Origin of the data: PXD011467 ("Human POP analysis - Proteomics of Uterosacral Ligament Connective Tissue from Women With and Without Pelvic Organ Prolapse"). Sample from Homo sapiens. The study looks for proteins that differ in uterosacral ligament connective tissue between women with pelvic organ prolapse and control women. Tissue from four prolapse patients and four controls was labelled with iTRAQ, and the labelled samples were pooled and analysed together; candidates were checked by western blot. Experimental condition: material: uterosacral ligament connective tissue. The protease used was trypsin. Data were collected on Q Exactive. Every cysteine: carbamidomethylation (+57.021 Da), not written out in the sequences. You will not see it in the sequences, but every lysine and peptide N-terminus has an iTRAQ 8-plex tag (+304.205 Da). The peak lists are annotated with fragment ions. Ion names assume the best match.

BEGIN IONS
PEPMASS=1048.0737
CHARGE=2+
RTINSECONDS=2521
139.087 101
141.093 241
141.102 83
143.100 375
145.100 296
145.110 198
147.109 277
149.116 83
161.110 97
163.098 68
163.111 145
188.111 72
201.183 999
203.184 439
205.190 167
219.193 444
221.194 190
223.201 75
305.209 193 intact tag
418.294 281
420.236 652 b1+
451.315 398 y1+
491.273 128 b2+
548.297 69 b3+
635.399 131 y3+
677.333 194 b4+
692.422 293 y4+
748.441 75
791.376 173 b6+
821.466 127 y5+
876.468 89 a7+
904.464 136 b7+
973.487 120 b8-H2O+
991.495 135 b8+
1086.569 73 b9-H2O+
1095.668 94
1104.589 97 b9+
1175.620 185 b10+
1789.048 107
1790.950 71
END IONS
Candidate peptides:
- DAGEGGLSLAVEGPSK (99%)
Modified residues: only the fixed ones; Calculated mass: 2094.1418 Da; Error: -4.3 ppm; Explained intensity: 39%; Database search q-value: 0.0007; Protein: Filamin-C (FLNC, Q14315); Residues: 1886-1901; Taxon: Homo sapiens; Measured neutral mass: 2094.133 Da